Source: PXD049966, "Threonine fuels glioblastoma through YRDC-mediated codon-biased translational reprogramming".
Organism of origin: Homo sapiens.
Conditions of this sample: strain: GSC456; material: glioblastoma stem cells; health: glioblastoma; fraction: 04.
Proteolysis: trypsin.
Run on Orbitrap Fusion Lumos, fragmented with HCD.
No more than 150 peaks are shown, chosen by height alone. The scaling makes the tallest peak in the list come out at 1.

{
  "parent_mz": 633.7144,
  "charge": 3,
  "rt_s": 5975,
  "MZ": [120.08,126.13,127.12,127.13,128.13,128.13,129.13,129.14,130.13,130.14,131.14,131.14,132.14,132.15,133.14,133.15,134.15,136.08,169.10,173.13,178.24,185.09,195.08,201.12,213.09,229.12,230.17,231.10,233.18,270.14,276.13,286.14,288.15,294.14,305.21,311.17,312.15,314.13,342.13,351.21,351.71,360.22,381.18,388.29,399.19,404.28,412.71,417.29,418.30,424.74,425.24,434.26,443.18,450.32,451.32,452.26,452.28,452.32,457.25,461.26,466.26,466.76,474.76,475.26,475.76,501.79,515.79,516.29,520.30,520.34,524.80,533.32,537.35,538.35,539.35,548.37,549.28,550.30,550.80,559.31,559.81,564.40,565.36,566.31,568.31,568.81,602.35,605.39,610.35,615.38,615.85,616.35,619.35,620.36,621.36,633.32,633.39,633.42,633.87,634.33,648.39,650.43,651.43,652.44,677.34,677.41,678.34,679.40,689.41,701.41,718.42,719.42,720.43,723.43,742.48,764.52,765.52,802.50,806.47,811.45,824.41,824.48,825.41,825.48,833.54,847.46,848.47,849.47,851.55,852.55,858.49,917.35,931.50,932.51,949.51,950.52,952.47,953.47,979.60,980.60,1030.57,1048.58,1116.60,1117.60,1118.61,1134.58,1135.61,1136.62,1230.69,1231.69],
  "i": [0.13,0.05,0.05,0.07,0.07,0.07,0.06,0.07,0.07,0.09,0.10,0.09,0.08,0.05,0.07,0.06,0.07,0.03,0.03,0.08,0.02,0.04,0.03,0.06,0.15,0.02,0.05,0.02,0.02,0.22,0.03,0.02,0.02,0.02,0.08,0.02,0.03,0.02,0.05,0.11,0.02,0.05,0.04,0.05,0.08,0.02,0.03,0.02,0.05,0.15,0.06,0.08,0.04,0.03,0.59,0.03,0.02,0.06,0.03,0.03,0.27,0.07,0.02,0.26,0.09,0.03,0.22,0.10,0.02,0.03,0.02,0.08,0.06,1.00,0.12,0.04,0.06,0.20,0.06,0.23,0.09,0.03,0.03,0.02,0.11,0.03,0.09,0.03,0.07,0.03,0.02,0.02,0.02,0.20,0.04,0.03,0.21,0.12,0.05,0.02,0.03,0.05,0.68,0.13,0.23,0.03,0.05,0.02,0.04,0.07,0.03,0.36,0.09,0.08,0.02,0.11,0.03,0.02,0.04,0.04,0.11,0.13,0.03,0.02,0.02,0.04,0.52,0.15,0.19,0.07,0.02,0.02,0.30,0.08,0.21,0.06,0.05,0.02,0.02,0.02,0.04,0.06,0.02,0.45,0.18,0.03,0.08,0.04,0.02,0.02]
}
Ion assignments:
- y2, 538.35
- y3, 651.43
- y1, 451.32
- b5, 848.47
- b8-H2O, 1117.60
- b4, 719.42
- b6-H2O, 931.50
- internal-TVS-H2O, 270.14
- b6, 949.51
- b3, 620.36
- y5, 851.55
- b8-H2O M+1, 1118.61
- internal-ET-H2O, 213.09
- b5 M+1, 849.47
- y3 M+1, 652.44
- y2 M+1, 539.35
- y3-H2O, 633.42
- y4, 764.52
- tag reporter, 131.14
- b4 M+1, 720.43
- tag reporter, 131.14
- b3-H2O, 602.35
- tag reporter, 130.14
- b8, 1135.61
- internal-TV-CO, 173.13
- b6-H2O M+1, 932.51
- b2, 533.32
- intact tag, 305.21
- tag reporter, 132.14
- b1, 434.26
- tag reporter, 134.15
- tag reporter, 128.13
- tag reporter, 127.13
- tag reporter, 128.13
- b4-H2O, 701.41
- y5 M+1, 852.55
- tag reporter, 133.14
- tag reporter, 129.14
- tag reporter, 130.13
- tag reporter, 129.13
- b6 M+1, 950.52
- internal-TV, 201.12
- b7, 1048.58
- y1 M+1, 452.32
- tag reporter, 133.15
- tag reporter, 127.12
- tag reporter, 132.15
- tag reporter, 126.13
- b3 M+1, 621.36
- b7-H2O, 1030.57
- b8 M+1, 1136.62
- y2-H2O, 520.34
- y4 M+1, 765.52
- internal-ET, 231.10
- y5-H2O, 833.54
- b9-H2O, 1230.69
- internal-VE, 229.12
- b9-H2O M+1, 1231.69
- internal-TVS, 288.15
Leading candidate: (tmtpro)-EVSVETVSILSK(tmtpro)
Conf.: 0.99
Next best: none close
Modifications: a TMTpro tag on the N-terminus and a TMTpro tag on K12
Elemental formula: C72[13C]14H149N15[15N]4O27
Calculated monoisotopic mass: 1898.1221 Da
Precursor error: -0.4 ppm
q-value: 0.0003
From protein: A-kinase anchor protein 12 (AKAP12, Q02952)
Protein's organism: Homo sapiens
Neutral mass: 1898.121 Da
Order not shown by the fragments: none